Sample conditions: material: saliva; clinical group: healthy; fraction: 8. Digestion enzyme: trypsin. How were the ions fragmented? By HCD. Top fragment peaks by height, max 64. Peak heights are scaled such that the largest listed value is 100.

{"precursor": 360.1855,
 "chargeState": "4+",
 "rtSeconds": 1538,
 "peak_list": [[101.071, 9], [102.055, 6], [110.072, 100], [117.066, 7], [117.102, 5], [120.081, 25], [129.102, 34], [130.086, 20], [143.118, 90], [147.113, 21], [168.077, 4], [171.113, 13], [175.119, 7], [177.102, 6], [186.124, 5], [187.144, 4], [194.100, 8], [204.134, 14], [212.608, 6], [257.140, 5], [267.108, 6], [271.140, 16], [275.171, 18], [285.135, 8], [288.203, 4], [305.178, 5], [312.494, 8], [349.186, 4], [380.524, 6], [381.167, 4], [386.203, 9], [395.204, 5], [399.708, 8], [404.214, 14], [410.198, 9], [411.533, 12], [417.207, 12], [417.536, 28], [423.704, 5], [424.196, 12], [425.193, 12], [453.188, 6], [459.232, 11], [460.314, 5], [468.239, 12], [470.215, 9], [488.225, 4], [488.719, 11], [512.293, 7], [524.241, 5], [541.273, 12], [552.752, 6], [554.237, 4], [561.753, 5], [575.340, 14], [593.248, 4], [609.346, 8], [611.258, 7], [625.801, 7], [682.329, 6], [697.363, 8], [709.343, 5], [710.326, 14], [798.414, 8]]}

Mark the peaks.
{"101.071": "imm(Q)", "110.072": "imm(H)", "120.081": "imm(F)", "129.102": "y1-H2O", "130.086": "y1-NH3", "143.118": "a2", "147.113": "y1", "171.113": "b2", "186.124": "y2-H2O", "194.100": "y4-NH3++", "204.134": "y2", "257.140": "int FH-CO", "267.108": "int HQ(+0.98)", "271.140": "y5++", "275.171": "y3", "285.135": "int FH", "312.494": "y9+++", "349.186": "y7++", "380.524": "y11+++", "386.203": "y4-H2O", "395.204": "int HTGV", "399.708": "y8++", "404.214": "y4", "459.232": "y9-H2O++", "468.239": "y9++", "470.215": "int QGFH", "524.241": "y5-NH3", "541.273": "y5", "625.801": "y12-NH3++", "697.363": "y7", "798.414": "y8"}

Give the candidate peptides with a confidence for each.
AVQGFHTGVHQ(+0.98)AGK - confident, 99%

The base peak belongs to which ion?
m/z 110.072: imm(H), the immonium ion of histidine.

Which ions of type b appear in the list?
b2.

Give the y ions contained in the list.
y1, y2, y3, y4, y5, y7, y8, y9 and y11.

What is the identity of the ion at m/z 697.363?
Peak at m/z 697.363, assigned y7: the last 7 residues (GVHQAGK), charge 1+.